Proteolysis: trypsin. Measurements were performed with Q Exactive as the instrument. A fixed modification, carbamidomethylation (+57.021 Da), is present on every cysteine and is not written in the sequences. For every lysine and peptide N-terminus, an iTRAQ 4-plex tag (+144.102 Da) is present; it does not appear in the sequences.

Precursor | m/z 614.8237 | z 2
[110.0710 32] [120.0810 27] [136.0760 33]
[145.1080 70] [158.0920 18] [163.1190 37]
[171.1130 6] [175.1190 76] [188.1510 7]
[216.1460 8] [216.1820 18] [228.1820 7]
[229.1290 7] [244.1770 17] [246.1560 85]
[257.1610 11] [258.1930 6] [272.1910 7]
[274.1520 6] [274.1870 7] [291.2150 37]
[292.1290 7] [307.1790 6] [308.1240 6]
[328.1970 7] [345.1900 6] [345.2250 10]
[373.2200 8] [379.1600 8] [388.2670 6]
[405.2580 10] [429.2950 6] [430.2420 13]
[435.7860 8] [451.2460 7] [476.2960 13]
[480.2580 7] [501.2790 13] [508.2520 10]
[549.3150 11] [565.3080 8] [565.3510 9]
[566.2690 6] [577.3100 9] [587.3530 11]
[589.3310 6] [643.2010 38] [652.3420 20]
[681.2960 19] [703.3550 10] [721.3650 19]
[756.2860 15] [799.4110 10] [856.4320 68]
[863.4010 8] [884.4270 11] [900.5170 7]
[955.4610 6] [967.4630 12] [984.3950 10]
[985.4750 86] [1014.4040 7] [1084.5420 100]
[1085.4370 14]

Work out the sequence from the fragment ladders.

Neutral mass 1227.633 Da (precursor m/z 614.8237, 2+).

We read the y series from the C-terminus, starting from water plus a proton (19.018):
y1 175.1190: +156.1012 = R
y2 274.1870: +99.0680 = V
y3 345.2250: +71.0380 = A
y5 565.3080: +220.0830 = a mass that would fit G + Y
y6 652.3420: +87.0340 = S
y7 799.4110: +147.0690 = F
y8 856.4320: +57.0210 = G
y9 985.4750: +129.0430 = E
Going from the last y ion to the whole peptide (MH+): 243.17 = V with the terminal +144.10

b series, N-terminal residue first, counted from a proton (1.007):
b1 244.1770: +243.1697 = V with the terminal +144.10
b2 373.2200: +129.0430 = E
b3 430.2420: +57.0220 = G
b4 577.3100: +147.0680 = F
b6 721.3650: +144.0550 = a mass that would fit G + S
b7 884.4270: +163.0620 = Y
b8 955.4610: +71.0340 = A
Mass difference, last b ion to MH+ minus H2O: 255.17 = a mass that would fit R + V

Between the cleavages of b 721.3650 and y 565.3080, by the precursor mass: 57.03 = G

The spectrum is assigned to VEGFSGYAVR, calculated mass 1227.637 Da.

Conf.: 0.99
Fragment assignments: 985.4750 [y9+], 175.1190 [y1+], 145.1080 [tag ion], 856.4320 [y8+], 136.0760 [immonium Y], 120.0810 [immonium F], 652.3420 [y6+], 721.3650 [b6+], 216.1820 [a1+], 158.0920 [y1-NH3+], 244.1770 [b1+], 430.2420 [b3+], 967.4630 [y9-H2O+], 257.1610 [y2-NH3+], 549.3150 [a4+], 884.4270 [b7+], 799.4110 [y7+], 345.2250 [y3+], 703.3550 [b6-H2O+], 577.3100 [b4+], 373.2200 [b2+], 565.3080 [y5+], 379.1600 [internal SGYA], 292.1290 [internal GFS], 274.1870 [y2+], 328.1970 [y3-NH3+], 955.4610 [b8+], 171.1130 [internal AV], 308.1240 [internal SGY]